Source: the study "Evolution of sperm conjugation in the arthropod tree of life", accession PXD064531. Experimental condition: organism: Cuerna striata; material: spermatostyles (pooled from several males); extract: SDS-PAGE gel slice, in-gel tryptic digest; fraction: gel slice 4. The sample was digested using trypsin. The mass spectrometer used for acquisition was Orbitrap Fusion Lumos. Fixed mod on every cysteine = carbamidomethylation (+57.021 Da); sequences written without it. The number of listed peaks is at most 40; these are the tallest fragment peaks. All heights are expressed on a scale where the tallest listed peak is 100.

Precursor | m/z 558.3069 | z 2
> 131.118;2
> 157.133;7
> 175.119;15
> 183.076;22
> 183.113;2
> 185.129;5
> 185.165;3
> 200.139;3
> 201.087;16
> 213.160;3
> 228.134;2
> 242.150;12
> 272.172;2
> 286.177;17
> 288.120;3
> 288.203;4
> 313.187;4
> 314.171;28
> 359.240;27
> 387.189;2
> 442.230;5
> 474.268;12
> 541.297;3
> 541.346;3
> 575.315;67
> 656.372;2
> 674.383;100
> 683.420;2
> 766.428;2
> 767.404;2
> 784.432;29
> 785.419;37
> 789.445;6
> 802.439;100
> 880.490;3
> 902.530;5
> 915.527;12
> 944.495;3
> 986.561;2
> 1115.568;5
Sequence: (ac)-SALQVTDAIR
P(correct): 99%
Mods: acetylation on the N-terminus
Chemical formula: C47H82N14O17
Calculated mass: 1114.5982 Da
Precursor mass error: +0.9 ppm
Explained intensity: 93%
Backbone bonds with an ion: 9 of 9
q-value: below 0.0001
Source protein: Phosphotransferase (g.27755, A0A1B6FVU4)
Observed mass: 1114.599 Da
Assignments:
internal AL-28: 157.133
y1: 175.119
b2-18: 183.076
internal AL: 185.129
internal QV-28: 200.139
b2: 201.087
internal QV: 228.134
internal LQ: 242.150
a3: 286.177
internal TDA: 288.120
y2: 288.203
internal ALQ: 313.187
b3: 314.171
y3: 359.240
internal VTDA: 387.189
b4: 442.230
y4: 474.268
b5: 541.297
y5: 575.315
y6-18: 656.372
y6: 674.383
y7-18: 784.432
y7-17: 785.419
y7: 802.439
y8: 915.527
y9: 986.561